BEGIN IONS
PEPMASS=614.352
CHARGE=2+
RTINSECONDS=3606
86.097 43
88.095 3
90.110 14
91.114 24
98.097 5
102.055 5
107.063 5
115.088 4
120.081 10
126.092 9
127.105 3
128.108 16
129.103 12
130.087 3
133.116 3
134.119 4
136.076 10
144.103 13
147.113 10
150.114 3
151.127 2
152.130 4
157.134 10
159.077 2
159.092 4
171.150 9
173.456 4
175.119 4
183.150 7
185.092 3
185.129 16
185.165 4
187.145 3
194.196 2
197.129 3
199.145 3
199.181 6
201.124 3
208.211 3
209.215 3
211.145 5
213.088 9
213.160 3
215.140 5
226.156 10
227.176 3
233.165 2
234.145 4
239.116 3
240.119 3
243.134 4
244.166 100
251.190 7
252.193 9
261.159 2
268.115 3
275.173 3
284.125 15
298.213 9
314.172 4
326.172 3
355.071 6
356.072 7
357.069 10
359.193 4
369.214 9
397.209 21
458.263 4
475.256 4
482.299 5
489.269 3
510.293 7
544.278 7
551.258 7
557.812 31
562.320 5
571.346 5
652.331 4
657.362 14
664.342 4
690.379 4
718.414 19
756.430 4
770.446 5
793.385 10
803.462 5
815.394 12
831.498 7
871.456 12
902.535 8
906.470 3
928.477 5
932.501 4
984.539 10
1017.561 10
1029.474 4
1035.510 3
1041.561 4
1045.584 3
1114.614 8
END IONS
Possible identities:
* IPDAIFIVDPK (prob. 50%)
* LPDAIFIVDPK (prob. 50%)
The I/L forms fit the peaks equally well.
Explained peaks, taking the likeliest candidate:
86.097,imm(L/I)
120.081,imm(F)
129.103,y1-H2O
130.087,y1-NH3
147.113,y1
157.134,AI-CO internal
183.150,a2
185.092,PD-CO internal
185.129,AI internal
185.165,IV-CO internal
211.145,b2
213.088,PD internal
213.160,IV internal
226.156,y2-H2O
233.165,IF-CO internal
244.166,y2
261.159,IF internal
284.125,PDA internal
326.172,b3
359.193,y3
369.214,a4
397.209,b4
458.263,y4
475.256,FIVD internal
482.299,a5
510.293,b5
544.278,PDAIF internal
557.812,y10 2+
571.346,y5
657.362,b6
718.414,y6
770.446,b7
831.498,y7
902.535,y8
984.539,b9
1017.561,y9
1114.614,y10

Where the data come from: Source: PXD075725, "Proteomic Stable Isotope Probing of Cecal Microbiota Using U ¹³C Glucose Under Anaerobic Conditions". Proteins extracted from anaerobic cultures, FASP trypsin digestion (30 kDa filters), desalted; 1 µg peptides on XSelect CSH C18 nanoLC, 90 min gradient, Orbitrap Fusion DDA, HCD MS2 at 30,000 resolution, 5 m/z isolation window. Digestion was done with trypsin. These are HCD spectra acquired on Orbitrap Fusion Lumos.